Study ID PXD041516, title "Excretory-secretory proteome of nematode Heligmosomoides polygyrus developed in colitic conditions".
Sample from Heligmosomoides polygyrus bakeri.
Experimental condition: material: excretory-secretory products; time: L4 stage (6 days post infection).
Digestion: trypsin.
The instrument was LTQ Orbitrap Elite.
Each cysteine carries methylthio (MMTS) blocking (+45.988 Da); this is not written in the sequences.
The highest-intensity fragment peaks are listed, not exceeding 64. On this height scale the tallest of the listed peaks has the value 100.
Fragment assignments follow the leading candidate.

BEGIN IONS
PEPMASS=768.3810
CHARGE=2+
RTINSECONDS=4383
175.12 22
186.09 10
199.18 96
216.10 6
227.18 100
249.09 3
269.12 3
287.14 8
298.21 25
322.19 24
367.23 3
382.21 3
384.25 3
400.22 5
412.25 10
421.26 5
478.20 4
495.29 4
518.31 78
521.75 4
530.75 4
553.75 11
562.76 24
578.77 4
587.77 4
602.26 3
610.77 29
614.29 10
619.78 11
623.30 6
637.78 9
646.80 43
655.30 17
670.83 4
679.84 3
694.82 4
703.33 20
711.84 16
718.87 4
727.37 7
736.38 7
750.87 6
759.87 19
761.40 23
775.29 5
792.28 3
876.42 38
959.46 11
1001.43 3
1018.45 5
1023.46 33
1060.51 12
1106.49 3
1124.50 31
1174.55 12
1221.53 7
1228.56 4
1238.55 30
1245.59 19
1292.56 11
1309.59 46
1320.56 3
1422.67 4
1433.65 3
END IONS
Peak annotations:
  175.12 y1+ +R
  322.19 y2+ +F
  421.26 y3+ +V
  518.31 y4+ +P
  761.40 y6+ +NE
  876.42 y7+ +D
  1023.46 y8+ +M(ox)
  1124.50 y9+ +T
  562.76 y9++
  1238.55 y10+ +N
  619.78 y10++
  1309.59 y11+ +A
  655.30 y11++
  1422.67 y12+ +L
  711.84 y12++
  227.18 b2+ +IL
  298.21 b3+ +A
  1018.45 b9+
  959.46 y8-CH4SO+
  1060.51 y9-CH4SO+
  1106.49 y9-H2O+
  553.75 y9-H2O++
  1174.55 y10-CH4SO+
  1221.53 y10-NH3+
  587.77 y10-CH4SO++
  610.77 y10-H2O++
  1245.59 y11-CH4SO+
  1292.56 y11-NH3+
  623.30 y11-CH4SO++
  679.84 y12-CH4SO++
  703.33 y12-NH3++
  495.29 b5-H2O+
  1001.43 b9-NH3+
  199.18 a2+
  736.38 precursor-CH4SO++
  759.87 precursor-NH3++
  186.09 internal-AN
  216.10 internal-NT
  249.09 internal-TM(ox)
  269.12 internal-ANT-H2O
  287.14 internal-ANT
  400.22 internal-LANT
Best hit: ILANTM(ox)DNEPVFR
Confidence: secure
Alternative assignments: n/a
Theoretical neutral mass: 1534.7450 Da
Precursor mass error: +1.6 ppm
Protein: GLOBIN domain-containing protein (HPBE_LOCUS23787, A0A183GM68)
Position in protein: 73-85
Protein's organism: Heligmosomoides polygyrus
Measured neutral mass: 1534.747 Da
Order not shown by the fragments: N8-E9